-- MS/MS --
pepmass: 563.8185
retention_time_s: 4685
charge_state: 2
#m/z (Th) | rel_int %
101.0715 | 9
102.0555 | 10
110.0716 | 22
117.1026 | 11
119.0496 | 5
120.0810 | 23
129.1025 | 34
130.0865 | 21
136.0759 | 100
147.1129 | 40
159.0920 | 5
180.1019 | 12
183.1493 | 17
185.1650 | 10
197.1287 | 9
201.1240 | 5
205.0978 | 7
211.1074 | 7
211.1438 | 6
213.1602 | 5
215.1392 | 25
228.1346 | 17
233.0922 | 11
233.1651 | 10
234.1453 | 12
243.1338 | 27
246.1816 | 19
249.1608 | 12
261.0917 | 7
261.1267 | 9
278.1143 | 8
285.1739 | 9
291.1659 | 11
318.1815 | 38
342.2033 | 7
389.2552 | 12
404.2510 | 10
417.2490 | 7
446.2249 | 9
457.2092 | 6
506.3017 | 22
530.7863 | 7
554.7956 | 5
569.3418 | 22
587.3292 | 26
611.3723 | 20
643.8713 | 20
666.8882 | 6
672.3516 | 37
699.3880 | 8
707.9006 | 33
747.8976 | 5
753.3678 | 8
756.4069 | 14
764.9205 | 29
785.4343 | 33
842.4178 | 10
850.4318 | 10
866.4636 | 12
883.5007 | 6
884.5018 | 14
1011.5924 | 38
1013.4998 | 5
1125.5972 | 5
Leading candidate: ELVICPPVTR - highly likely
PTMs: none | Calculated mass: 1125.6216 Da | Error: +0.7 ppm | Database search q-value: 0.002 | Protein's organism: Mus musculus | Order not fixed by the main ion series: E1-L2, P6-R10
Fragment matches: y5 569.34, y5++ 285.17, y6 672.35, y7 785.43, y8 884.50, b2 243.13, b3 342.20, a1 102.06, a2 215.14

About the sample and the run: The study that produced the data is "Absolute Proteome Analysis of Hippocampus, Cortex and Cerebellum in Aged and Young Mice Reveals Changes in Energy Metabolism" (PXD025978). Sample from Mus musculus. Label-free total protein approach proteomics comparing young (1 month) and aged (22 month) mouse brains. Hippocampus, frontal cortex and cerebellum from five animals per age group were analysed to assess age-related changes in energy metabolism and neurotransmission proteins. Conditions of this sample: strain: C57BL/10J; extract: SDS lysate, MED FASP LysC and trypsin digest. Digestion: trypsin. Instrument used: Q Exactive HF. Fragmentation used: HCD.